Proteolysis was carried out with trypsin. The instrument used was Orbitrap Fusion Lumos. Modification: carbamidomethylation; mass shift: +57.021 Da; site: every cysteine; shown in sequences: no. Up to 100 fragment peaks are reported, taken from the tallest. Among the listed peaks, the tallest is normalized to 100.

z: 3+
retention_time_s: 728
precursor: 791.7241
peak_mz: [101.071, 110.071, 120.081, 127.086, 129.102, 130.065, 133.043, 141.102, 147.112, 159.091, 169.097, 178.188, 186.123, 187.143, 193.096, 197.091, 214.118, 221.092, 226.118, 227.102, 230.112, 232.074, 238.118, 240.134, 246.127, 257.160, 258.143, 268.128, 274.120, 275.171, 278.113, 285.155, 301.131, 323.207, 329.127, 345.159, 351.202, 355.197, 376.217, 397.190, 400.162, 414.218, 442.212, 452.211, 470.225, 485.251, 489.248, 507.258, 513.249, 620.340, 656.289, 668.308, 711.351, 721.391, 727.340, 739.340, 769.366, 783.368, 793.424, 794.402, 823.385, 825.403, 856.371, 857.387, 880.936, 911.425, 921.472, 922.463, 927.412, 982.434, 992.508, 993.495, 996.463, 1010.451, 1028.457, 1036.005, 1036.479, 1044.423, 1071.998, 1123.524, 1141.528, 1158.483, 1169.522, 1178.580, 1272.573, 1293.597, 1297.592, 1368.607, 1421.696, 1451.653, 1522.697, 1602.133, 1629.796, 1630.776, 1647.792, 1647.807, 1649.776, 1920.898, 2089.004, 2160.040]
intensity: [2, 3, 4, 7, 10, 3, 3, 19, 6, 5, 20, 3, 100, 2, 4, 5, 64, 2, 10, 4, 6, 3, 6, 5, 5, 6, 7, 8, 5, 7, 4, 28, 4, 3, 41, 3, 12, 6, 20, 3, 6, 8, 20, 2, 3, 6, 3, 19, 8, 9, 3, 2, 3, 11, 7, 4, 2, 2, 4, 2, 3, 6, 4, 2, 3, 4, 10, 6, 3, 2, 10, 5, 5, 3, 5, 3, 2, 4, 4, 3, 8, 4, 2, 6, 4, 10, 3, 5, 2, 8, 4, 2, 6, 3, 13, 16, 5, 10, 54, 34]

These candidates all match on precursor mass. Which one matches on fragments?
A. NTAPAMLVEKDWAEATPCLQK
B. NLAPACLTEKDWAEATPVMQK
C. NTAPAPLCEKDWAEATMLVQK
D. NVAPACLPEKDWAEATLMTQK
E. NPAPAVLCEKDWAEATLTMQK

Answer: D

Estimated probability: 99%
Fragment matches: y1 = 147.11, y2 = 275.17, y3 = 376.22, y4 = 507.26, y5 = 620.34, y6 = 721.39, y8 = 921.47, y9 = 992.51, y10 = 1178.58, y11 = 1293.60, y12 = 1421.70, y12++ = 711.35, y14 = 1647.81, y15++ = 880.94, y16 = 1920.90, y17++ = 996.46, y18 = 2089.00, y19 = 2160.04, b2 = 214.12, b3 = 285.16, y1-H2O = 129.10, y2-NH3 = 258.14, y4-H2O = 489.25, y14-H2O = 1629.80, y14-NH3 = 1630.78, y18-H2O++ = 1036.01, y18-NH3++ = 1036.48, y19-NH3++ = 1072.00, b2-NH3 = 197.09, b3-NH3 = 268.13, a2 = 186.12, a3 = 257.16, int(AP-CO) = 141.10, int(AP) = 169.10, int(PE) = 227.10, int(TQ) = 230.11, int(AC) = 232.07, int(APA) = 240.13, int(CL-CO) = 246.13, int(CL) = 274.12, int(PAC) = 329.13, int(ACL) = 345.16, int(PEK) = 355.20, int(APAC) = 400.16, int(PACL) = 442.21, int(PEKD) = 470.23, int(PACLPE) = 668.31, int(PEKDWA) = 727.34, imm Q = 101.07, imm C(cam) = 133.04, imm W = 159.09